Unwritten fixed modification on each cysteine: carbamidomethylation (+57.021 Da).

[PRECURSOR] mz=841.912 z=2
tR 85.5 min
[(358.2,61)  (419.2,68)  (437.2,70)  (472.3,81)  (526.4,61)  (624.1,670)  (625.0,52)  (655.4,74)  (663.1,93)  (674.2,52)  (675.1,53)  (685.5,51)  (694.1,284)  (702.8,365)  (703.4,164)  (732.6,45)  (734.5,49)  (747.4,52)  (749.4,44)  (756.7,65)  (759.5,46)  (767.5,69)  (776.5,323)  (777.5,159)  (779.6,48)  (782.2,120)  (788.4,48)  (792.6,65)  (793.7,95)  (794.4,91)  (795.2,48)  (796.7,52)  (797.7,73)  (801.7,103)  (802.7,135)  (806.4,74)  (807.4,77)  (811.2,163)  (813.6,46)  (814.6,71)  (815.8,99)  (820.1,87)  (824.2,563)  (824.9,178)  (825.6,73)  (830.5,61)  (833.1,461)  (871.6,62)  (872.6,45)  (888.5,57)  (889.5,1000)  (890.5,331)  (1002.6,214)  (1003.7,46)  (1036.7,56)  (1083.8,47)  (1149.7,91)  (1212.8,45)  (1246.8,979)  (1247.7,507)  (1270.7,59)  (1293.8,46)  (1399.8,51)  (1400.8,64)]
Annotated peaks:
- y4, 526.4
- y5 +E, 655.4
- y6 +H, 792.6
- y7 +P, 889.5
- y8 +L, 1002.6
- y9 +F, 1149.7
- y10 +P, 1246.8
- y10 2+, 624.1
- y12 2+ +GT, 702.8
- b4, 437.2
- b7 +PFL, 794.4
- b11, 1270.7
- b12 +E, 1399.8
- y7-H2O, 871.6
- y12-H2O 2+, 694.1
- b4-H2O, 419.2
- b7-H2O, 776.5
- prec-H2O 2+, 833.1
- b7-H2O M+1, 777.5
- y7 M+1, 890.5
- y8 M+1, 1003.7
- y10 M+1, 1247.7
Call: YDGTPFLPHEIEEK[Label:13C(6)15N(2)] (0.99)
Mods: a heavy SILAC label on K14; Share of listed intensity explained: 63%; Organism: Staphylococcus aureus; Observed mass: 1681.809 Da; Residues the ladder does not order: Y1-D2, G3-T4, E13-K14

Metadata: The sample material stems from Staphylococcus aureus subsp. aureus str. Newman. The proteins had been digested by trypsin. For these spectra the fragmentation method was CID. MS2 resolution: low (0.5 m/z tolerance).